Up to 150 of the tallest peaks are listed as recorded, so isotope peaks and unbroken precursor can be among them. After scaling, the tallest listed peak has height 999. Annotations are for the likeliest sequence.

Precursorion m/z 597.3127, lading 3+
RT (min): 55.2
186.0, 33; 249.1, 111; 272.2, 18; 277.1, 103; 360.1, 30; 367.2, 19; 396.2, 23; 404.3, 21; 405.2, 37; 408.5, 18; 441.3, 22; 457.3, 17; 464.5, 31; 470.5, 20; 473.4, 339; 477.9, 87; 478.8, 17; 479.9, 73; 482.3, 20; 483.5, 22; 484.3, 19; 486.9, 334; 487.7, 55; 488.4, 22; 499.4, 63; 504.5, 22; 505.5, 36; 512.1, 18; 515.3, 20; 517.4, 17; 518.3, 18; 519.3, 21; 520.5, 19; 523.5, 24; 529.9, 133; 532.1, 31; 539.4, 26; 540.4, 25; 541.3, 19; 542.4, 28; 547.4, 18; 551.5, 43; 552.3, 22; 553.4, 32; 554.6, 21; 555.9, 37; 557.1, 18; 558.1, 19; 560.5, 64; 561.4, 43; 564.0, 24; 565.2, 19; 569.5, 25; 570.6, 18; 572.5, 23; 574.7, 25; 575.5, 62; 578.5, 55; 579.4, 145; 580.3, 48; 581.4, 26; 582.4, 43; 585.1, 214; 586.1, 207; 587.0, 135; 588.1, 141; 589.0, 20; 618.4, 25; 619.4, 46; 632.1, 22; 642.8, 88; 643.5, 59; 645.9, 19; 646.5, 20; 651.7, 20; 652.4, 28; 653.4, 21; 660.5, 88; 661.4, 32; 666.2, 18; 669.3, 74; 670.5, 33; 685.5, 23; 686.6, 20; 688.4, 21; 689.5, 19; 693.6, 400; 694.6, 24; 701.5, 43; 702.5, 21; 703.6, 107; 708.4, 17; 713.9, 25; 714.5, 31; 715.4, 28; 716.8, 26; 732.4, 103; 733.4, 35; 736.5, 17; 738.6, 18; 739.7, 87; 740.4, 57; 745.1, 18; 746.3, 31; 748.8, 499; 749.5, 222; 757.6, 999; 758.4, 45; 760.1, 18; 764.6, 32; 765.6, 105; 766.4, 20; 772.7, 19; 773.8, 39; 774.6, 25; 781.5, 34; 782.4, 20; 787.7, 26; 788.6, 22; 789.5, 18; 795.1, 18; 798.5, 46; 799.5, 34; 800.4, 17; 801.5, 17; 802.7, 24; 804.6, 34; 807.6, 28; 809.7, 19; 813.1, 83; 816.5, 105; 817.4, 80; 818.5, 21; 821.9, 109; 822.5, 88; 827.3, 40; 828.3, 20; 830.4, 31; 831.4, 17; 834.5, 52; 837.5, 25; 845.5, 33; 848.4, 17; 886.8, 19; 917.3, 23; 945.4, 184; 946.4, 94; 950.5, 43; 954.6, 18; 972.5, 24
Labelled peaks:
249.1 → a2
277.1 → b2
404.3 → y3
405.2 → b3
473.4 → y8(2+)
519.3 → y4
529.9 → y9(2+)
619.4 → b5
642.8 → y11(2+)
693.6 → y12(2+)
732.4 → b6
757.6 → y13(2+)
821.9 → y14(2+)
845.5 → b7
945.4 → y8
946.4 → y8 M+1
Peptide candidates:
* FEQTLILPDDVN[+0.9840]KEK, 0.95
PTMs: deamidation on N12
Calculated monoisotopic mass: 1788.9145 Da
Error: +1.0 ppm
Cleavages seen: 9 of 14
Residues whose order the peaks leave open: P8-V11, K13-K15

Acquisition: Cleavage enzyme: trypsin. Instrument and fragmentation method: LTQ Orbitrap Velos, CID. Low-resolution MS/MS; allow 0.5 m/z on fragment masses.